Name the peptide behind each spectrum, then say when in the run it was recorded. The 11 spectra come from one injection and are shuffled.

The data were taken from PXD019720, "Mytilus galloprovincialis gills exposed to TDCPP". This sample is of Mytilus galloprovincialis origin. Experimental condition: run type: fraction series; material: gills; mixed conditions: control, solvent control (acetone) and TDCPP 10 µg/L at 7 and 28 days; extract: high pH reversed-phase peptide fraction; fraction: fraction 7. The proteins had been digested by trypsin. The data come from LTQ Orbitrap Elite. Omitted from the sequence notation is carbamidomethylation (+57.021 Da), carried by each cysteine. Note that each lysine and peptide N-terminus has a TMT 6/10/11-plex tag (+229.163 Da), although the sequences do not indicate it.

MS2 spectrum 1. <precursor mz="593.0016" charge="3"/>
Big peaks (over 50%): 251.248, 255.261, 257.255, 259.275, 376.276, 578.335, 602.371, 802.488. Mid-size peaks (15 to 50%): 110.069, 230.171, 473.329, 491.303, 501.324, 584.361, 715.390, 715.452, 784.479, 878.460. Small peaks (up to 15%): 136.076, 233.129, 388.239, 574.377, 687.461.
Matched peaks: {"376.276": "y1", "491.303": "y2", "578.335": "y3", "715.390": "y4", "878.460": "y5", "388.239": "b2", "501.324": "b3", "602.371": "b4", "715.452": "b5", "802.488": "b6", "584.361": "b4-H2O", "784.479": "b6-H2O", "473.329": "a3", "574.377": "a4", "687.461": "a5", "110.069": "imm H", "136.076": "imm Y", "230.171": "whole tag"}
Likeliest peptide: GTLTLSPYHSDK [0.99]
Retention time: 92.2 min

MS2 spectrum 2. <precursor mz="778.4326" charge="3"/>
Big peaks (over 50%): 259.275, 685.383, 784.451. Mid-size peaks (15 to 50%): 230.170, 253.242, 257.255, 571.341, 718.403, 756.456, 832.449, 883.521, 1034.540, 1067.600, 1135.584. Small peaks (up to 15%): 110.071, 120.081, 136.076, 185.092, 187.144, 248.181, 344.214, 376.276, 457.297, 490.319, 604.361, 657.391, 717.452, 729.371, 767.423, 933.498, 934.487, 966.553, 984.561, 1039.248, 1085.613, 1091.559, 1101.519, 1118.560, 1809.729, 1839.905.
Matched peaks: {"376.276": "y1", "490.319": "y2", "604.361": "y3", "718.403": "y4", "832.449": "y5", "933.498": "y6", "1034.540": "y7", "1135.584": "y8", "344.214": "b1", "457.297": "b2", "571.341": "b3", "685.383": "b4", "784.451": "b5", "883.521": "b6", "984.561": "b7", "1085.613": "b8", "1118.560": "y8-NH3", "767.423": "b5-NH3", "966.553": "b7-H2O", "1067.600": "b8-H2O", "657.391": "a4", "756.456": "a5", "230.170": "whole tag"}
Likeliest peptide: NINNVVTTITTTNNNNK [0.99]
Retention time: 127.3 min

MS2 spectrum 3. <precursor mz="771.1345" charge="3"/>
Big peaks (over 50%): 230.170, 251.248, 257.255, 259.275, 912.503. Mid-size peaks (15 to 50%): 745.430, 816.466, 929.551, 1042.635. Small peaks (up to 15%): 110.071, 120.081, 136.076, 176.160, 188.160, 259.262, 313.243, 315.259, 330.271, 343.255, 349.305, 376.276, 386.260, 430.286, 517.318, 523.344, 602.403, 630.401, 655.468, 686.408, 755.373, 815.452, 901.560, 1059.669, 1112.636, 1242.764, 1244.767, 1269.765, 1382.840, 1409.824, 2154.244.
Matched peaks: {"376.276": "y1", "523.344": "y2", "686.408": "y3", "815.452": "y4", "912.503": "y5", "1269.765": "y6", "1382.840": "y7", "343.255": "b1", "430.286": "b2", "517.318": "b3", "630.401": "b4", "745.430": "b5", "816.466": "b6", "929.551": "b7", "1042.635": "b8", "315.259": "a1", "602.403": "a4", "901.560": "a7", "655.468": "ALIK internal", "120.081": "imm F", "136.076": "imm Y", "230.170": "whole tag"}
Likeliest peptide: LSSIDALIKPEYFK [0.99]
Retention time: 178.8 min

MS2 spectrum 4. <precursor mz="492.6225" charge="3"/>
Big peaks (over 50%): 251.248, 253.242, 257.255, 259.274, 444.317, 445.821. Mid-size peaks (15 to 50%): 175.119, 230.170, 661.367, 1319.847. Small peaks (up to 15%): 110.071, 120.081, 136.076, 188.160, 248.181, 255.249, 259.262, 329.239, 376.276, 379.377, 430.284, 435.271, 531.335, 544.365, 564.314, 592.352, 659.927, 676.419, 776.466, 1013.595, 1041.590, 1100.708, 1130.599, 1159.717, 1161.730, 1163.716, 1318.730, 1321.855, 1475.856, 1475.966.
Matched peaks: {"175.119": "y1", "435.271": "y3", "564.314": "y4", "661.367": "y5", "329.239": "b1", "430.284": "b2", "531.335": "b3", "1041.590": "b7", "1130.599": "y9-NH3", "1013.595": "a7", "1475.856": "parent", "120.081": "imm F", "230.170": "whole tag"}
Likeliest peptide: VTTQRPELFR [0.99]
Retention time: 82.1 min

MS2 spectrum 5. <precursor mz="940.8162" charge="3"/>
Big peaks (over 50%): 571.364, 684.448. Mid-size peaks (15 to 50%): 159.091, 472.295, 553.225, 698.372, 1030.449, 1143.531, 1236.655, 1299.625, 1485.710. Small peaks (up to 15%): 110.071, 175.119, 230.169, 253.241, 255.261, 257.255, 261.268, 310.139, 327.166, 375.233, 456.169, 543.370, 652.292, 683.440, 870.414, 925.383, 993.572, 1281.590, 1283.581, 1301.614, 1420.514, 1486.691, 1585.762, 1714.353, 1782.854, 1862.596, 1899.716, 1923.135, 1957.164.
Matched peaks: {"175.119": "y1", "375.233": "y3", "698.372": "y5", "870.414": "y7", "1030.449": "y8", "1143.531": "y9", "1299.625": "y11", "1485.710": "y12", "472.295": "b2", "571.364": "b3", "684.448": "b4", "993.572": "b7", "1236.655": "b9", "543.370": "a3", "310.139": "PPD internal", "456.169": "PDQD internal", "553.225": "PPDQD internal", "652.292": "PPDQDV internal", "110.071": "imm H", "159.091": "imm W", "230.169": "whole tag"}
Likeliest peptide: IEVLPPDQDVWGVICGDHWSIR [0.99]
Retention time: 204.8 min

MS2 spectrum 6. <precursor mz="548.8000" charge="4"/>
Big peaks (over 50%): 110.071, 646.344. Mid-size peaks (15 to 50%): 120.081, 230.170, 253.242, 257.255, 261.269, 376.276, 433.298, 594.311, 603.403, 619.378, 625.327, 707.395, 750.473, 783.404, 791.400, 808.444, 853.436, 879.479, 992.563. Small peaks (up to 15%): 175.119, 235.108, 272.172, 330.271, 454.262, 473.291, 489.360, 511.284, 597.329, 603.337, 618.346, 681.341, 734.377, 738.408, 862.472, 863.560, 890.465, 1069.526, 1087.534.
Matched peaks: {"175.119": "y1", "272.172": "y2", "594.311": "y5", "707.395": "y6", "808.444": "y7", "879.479": "y8", "992.563": "y9", "454.262": "b2", "511.284": "b3", "625.327": "b4", "738.408": "b5", "853.436": "b6", "1087.534": "b8", "1069.526": "b8-H2O", "597.329": "a4", "235.108": "FS internal", "110.071": "imm H", "120.081": "imm F", "230.170": "whole tag"}
Likeliest peptide: SHGNIDFSIIATLGQHPR [0.99]
Retention time: 131.2 min

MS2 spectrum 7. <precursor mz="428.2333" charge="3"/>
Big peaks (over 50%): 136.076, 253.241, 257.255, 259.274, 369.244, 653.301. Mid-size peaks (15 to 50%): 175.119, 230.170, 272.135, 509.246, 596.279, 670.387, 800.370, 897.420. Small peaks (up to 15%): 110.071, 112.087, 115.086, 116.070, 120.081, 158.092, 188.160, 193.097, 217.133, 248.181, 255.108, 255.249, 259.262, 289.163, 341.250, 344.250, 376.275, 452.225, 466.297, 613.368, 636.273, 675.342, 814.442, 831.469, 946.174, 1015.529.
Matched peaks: {"175.119": "y1", "289.163": "y2", "452.225": "y3", "509.246": "y4", "596.279": "y5", "653.301": "y6", "800.370": "y7", "897.420": "y8", "831.469": "b6", "158.092": "y1-NH3", "272.135": "y2-NH3", "636.273": "y6-NH3", "466.297": "b2-NH3", "613.368": "b3-NH3", "670.387": "b4-NH3", "814.442": "b6-NH3", "112.087": "imm R-NH3", "120.081": "imm F", "136.076": "imm Y", "230.170": "whole tag"}
Likeliest peptide: RPFGSGYNR [0.99]
Retention time: 41.0 min

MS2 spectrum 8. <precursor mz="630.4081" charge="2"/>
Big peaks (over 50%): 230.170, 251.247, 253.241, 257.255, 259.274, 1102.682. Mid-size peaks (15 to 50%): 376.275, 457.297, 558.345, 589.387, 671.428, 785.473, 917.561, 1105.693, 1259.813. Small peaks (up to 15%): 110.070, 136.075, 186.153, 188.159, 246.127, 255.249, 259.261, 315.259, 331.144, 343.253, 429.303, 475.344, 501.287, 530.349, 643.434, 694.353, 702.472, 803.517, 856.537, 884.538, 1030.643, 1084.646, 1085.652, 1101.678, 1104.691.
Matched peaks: {"376.275": "y1", "475.344": "y2", "589.387": "y3", "702.472": "y4", "803.517": "y5", "917.561": "y6", "343.253": "b1", "457.297": "b2", "558.345": "b3", "671.428": "b4", "785.473": "b5", "884.538": "b6", "315.259": "a1", "429.303": "a2", "530.349": "a3", "643.434": "a4", "1259.813": "parent", "230.170": "whole tag"}
Likeliest peptide: LNTLNVK [0.99]
Retention time: 106.1 min

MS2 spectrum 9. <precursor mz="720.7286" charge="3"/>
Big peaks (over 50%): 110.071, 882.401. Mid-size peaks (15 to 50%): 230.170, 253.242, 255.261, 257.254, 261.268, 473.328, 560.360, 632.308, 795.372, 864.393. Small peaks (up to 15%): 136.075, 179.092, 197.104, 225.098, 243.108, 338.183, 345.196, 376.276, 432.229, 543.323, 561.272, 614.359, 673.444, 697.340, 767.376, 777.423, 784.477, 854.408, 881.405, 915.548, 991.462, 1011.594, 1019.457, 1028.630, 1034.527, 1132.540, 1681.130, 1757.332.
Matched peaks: {"376.276": "y1", "473.328": "y2", "560.360": "y3", "673.444": "y4", "915.548": "y6", "1028.630": "y7", "345.196": "b1", "432.229": "b2", "561.272": "b3", "632.308": "b4", "795.372": "b5", "882.401": "b6", "1019.457": "b7", "1132.540": "b8", "784.477": "y5-NH3", "1011.594": "y7-NH3", "864.393": "b6-H2O", "767.376": "a5", "854.408": "a6", "991.462": "a7", "197.104": "SH-CO internal", "225.098": "SH internal", "243.108": "NQ internal", "338.183": "SHL internal", "110.071": "imm H", "136.075": "imm Y", "230.170": "whole tag"}
Likeliest peptide: DSEAYSHLLNQISPK [0.99]
Retention time: 133.8 min

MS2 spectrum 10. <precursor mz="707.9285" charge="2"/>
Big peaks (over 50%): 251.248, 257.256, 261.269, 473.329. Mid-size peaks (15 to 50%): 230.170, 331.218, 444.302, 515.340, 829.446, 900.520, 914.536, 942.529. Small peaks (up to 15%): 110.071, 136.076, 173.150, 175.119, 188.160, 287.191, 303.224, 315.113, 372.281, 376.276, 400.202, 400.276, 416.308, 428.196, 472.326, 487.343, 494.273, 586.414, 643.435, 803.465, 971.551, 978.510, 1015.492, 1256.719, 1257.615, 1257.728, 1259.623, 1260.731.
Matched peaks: {"376.276": "y1", "473.329": "y2", "586.414": "y3", "643.435": "y4", "803.465": "y5", "900.520": "y6", "971.551": "y7", "331.218": "b1", "444.302": "b2", "515.340": "b3", "829.446": "b6", "942.529": "b7", "303.224": "a1", "416.308": "a2", "487.343": "a3", "914.536": "a7", "315.113": "PCG internal", "428.196": "PCGI internal", "230.170": "whole tag"}
Likeliest peptide: TIAPCGIPK [0.99]
Retention time: 104.8 min

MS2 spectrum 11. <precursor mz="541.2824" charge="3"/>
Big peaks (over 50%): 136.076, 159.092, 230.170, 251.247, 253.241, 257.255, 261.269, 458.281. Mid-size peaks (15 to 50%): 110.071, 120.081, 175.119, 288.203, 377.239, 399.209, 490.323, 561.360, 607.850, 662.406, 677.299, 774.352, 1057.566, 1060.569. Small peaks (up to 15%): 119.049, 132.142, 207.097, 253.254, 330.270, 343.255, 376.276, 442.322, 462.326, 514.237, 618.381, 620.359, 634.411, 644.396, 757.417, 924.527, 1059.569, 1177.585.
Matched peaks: {"175.119": "y1", "399.209": "y3", "514.237": "y4", "677.299": "y5", "774.352": "y6", "377.239": "b1", "490.323": "b2", "561.360": "b3", "662.406": "b4", "644.396": "b4-H2O", "462.326": "a2", "634.411": "a4", "110.071": "imm H", "120.081": "imm F", "136.076": "imm Y", "159.092": "imm W", "230.170": "whole tag"}
Likeliest peptide: FLATWPYDHSR [0.99]
Retention time: 130.7 min